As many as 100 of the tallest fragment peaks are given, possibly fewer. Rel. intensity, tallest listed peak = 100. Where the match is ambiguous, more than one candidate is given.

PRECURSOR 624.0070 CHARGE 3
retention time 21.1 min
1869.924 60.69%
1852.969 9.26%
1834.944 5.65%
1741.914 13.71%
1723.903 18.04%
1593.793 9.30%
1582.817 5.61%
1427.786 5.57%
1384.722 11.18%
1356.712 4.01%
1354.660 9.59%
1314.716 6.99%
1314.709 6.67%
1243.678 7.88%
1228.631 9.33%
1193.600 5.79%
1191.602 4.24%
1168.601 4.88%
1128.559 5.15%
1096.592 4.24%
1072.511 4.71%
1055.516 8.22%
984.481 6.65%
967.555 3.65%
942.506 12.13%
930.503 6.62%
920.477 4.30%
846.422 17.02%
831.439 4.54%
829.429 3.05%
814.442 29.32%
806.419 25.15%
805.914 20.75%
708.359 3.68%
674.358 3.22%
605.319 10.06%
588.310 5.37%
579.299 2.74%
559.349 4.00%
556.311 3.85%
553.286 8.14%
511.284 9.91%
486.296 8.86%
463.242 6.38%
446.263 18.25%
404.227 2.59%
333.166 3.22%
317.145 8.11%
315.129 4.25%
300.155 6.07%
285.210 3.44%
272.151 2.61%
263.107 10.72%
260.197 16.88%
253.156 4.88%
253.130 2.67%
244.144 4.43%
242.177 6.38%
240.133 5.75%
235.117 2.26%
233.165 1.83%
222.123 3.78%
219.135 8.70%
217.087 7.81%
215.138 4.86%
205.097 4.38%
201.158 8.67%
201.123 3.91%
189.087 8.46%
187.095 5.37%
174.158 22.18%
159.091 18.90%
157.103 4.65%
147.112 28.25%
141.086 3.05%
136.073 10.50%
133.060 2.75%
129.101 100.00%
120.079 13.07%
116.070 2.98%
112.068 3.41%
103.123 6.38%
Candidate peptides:
1. KQGEIAFEERPVPEIK	very high, 99%
Modifications: none
Formula: C84H136N22O26
Theoretical neutral mass: 1868.9996 Da
Intensity explained: 39%
Backbone bonds with an ion: 9 of 15
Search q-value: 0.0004
Measured neutral mass: 1868.999 Da
Assigned peaks:
120.079  b2-H2O++
129.101  y1-H2O
147.112  y1
240.133  b2-NH3
260.197  y2
300.155  internal-GEI
315.129  internal-QGE
486.296  y4
556.311  b5
805.914  b14++
806.419  b14++ M+1
967.555  y8
1096.592  y9
1243.678  y10
1314.709  y11
1384.722  b12
1427.786  y12
1593.793  b14-NH3
1723.903  b15
1741.914  y15

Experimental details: Cleaved with trypsin.